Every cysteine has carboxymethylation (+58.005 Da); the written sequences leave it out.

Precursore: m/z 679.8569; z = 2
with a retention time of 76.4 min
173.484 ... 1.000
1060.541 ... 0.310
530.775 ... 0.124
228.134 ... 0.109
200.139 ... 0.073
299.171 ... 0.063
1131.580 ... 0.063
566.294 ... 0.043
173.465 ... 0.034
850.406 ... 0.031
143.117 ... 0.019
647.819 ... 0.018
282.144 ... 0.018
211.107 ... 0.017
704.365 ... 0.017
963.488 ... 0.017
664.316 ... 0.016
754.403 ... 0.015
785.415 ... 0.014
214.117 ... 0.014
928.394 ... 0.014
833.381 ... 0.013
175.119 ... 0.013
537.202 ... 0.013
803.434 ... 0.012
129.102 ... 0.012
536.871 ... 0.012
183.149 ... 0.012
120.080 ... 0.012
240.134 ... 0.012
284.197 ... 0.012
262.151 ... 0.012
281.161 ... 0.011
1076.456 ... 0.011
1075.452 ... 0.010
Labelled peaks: y1 = 175.119, y2 = 262.151, y6 = 850.406, y7 = 963.488, y8 = 1060.541, y8^2 = 530.775, y9 = 1131.580, y9^2 = 566.294, b2 = 228.134, b3 = 299.171, y6-17 = 833.381, b2-17 = 211.107, b3-18 = 281.161, b3-17 = 282.144, a2 = 200.139
Rank 1: NLAPIW[+31.9898]EQLSR (tentative)
Neutral mass: 1357.699 Da

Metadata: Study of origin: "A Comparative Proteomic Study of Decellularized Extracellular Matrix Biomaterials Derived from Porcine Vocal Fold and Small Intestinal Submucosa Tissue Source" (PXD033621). The analysed material came from Sus scrofa. Sample conditions: material: small intestinal submucosa; treatment: decellularized (commercial). Peptides were produced with trypsin as the protease. Source instrument: Orbitrap Fusion.